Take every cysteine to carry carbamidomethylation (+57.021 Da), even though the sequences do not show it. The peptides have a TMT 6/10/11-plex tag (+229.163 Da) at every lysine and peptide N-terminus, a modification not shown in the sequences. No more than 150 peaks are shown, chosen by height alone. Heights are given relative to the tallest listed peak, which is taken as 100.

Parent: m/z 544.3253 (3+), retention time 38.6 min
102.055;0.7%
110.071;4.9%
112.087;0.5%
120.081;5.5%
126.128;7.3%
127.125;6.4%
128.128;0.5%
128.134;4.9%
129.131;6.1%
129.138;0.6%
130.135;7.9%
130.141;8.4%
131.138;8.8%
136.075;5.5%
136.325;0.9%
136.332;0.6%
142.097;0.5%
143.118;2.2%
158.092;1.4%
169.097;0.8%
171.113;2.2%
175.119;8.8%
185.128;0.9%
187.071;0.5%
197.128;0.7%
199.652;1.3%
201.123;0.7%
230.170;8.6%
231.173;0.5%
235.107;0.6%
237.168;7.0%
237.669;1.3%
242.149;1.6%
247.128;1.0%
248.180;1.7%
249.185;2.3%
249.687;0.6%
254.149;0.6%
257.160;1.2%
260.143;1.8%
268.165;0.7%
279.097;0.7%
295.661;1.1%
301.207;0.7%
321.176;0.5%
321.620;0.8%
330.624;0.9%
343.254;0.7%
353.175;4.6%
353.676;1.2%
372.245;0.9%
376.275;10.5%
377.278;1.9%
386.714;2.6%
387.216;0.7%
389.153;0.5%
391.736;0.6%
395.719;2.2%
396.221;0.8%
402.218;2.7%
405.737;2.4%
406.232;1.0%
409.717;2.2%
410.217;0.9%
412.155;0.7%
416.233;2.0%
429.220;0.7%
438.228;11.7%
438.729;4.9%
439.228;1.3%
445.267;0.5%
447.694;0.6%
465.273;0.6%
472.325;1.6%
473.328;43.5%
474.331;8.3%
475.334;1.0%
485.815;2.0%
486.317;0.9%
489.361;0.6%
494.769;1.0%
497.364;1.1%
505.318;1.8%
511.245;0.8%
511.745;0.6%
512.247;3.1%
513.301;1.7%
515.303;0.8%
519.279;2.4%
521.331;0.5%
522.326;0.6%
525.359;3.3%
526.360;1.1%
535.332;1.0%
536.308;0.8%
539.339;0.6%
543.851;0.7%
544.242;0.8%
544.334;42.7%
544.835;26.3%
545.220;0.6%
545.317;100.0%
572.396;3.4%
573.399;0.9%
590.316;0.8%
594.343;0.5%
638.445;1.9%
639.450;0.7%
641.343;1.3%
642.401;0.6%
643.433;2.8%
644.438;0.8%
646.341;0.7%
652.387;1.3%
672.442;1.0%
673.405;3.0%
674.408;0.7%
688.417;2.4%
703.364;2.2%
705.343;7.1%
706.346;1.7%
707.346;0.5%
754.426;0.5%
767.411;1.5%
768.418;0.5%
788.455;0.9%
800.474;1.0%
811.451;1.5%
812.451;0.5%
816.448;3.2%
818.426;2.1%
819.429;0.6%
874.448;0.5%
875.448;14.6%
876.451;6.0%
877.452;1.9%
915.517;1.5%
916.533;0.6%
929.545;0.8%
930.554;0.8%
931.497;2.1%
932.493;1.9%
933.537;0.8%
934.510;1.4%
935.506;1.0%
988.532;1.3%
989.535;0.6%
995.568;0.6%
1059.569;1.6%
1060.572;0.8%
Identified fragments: tag reporter (126.128), tag reporter (127.125), tag reporter (128.128), tag reporter (128.134), tag reporter (129.131), tag reporter (129.138), tag reporter (130.135), tag reporter (130.141), tag reporter (131.138), cleaved tag (230.170), cleaved tag iso1 (231.173), y2^2 (237.168), y2^2 iso1 (237.669), internal GLA (242.149), internal AVP (268.165), b1 (301.207), b2 (372.245), y1 (376.275), y1 iso1 (377.278), y2 (473.328), y2 iso1 (474.331), y2 iso2 (475.334), b3 (519.279), y8^2 (521.331), y3 (572.396), y3 iso1 (573.399), b4 (590.316), b5-CH4SO (641.343), y4 (643.433), y4 iso1 (644.438), b5 (705.343), b5 iso1 (706.346), b5 iso2 (707.346), b6-CH4SO (754.426), b7-CH4SO (811.451), b7-CH4SO iso1 (812.451), b6 (818.426), b6 iso1 (819.429), b7 (875.448), b7 iso1 (876.451), b7 iso2 (877.452), b8 (988.532), b8 iso1 (989.535), b9-CH4SO (995.568), b9 (1059.569), b9 iso1 (1060.572)
Suggested sequence: AAM[Oxidation]ADIGLAVPK
Est. probability: 99%
Mods: oxidation on M3; Elemental formula: C67[13C]8H129N15[15N]2O20S; Monoisotopic mass: 1629.9530 Da; Matched intensity: 37%; Bonds covered: 11 of 11; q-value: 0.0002; Protein match: Carbamoyl phosphate synthase large chain (carB, A0ABX6NID7); Protein positions: 134-145; Neutral mass: 1629.954 Da; Order not fixed by the main ion series: none

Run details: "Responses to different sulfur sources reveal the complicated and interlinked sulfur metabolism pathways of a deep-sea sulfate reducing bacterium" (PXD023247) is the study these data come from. The sample material stems from Oceanidesulfovibrio marinus. Conditions of this sample: run type: fraction series; strain: CS1; material: cells. Proteolytic enzyme: trypsin. Acquisition: HCD on Q Exactive Plus.